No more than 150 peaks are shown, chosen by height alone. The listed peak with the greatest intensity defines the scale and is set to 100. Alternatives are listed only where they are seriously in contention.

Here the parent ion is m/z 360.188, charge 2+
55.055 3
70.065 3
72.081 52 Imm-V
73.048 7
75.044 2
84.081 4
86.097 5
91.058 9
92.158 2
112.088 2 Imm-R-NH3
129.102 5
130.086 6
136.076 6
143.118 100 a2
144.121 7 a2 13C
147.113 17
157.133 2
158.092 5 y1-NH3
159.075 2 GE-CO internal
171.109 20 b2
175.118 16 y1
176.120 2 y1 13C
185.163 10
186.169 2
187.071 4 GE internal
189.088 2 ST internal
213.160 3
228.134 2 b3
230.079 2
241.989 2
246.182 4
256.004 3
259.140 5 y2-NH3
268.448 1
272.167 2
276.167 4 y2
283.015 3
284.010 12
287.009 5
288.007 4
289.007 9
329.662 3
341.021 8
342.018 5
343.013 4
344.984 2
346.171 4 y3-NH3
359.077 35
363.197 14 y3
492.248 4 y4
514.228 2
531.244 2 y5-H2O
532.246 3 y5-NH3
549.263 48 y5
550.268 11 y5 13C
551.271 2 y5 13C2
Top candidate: AVGESTR
Est. probability: 0.99
Formula: C28H50N10O12
Calculated monoisotopic mass: 718.3610 Da
Matched intensity: 62%
Backbone bonds with an ion: 5 of 6
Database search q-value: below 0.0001

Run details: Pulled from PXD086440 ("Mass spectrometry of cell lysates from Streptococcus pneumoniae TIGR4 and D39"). Organisms in this study: Streptococcus pneumoniae TIGR4 and Streptococcus pneumoniae D39. Protease for the digest: trypsin. MS/MS acquired on Q Exactive HF.